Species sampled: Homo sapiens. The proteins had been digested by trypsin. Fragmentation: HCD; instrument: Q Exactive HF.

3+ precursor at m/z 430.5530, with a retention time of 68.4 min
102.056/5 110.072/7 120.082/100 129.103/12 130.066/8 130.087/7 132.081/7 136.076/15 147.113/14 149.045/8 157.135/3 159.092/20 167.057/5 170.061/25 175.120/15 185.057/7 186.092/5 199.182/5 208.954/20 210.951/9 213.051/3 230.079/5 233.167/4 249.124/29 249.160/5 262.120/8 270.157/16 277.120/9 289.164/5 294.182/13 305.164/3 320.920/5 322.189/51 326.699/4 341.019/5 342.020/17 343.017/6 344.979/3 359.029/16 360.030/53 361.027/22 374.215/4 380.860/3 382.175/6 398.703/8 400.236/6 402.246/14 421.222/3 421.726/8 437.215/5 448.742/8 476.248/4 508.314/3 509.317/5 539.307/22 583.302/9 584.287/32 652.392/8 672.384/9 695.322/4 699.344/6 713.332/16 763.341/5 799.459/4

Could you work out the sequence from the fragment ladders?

Precursor m/z 430.5530, charge 3+, neutral mass 1288.637 Da.

y-ion series, C-terminus onward, starting at 19.018 (water plus a proton):
y1 175.120: +156.102 = R
y2 289.164: +114.044 = N
y3 402.246: +113.082 = L/I
y4 539.307: +137.061 = H
y5 652.392: +113.085 = L/I
y6 799.459: +147.067 = F
Whole peptide (MH+) minus the last y ion: 490.19 = a gap that this step does not resolve

That gives [gap 490.19]FLHLNR; these steps do not settle the rest. Each L may be isoleucine.

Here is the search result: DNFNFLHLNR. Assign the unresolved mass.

Gap 490.19 -> DNFN (490.181)
Total: 1288.631 Da calculated, 1288.637 Da from the precursor.

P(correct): 99%
Peak annotations:
110.07 → H immonium
120.08 → F immonium
175.12 → y1
213.05 → b2-17
230.08 → b2
270.16 → y4(2+)
289.16 → y2
326.70 → y5(2+)
400.24 → y6(2+)
402.25 → y3
448.74 → y7-17(2+)
539.31 → y4
652.39 → y5
799.46 → y6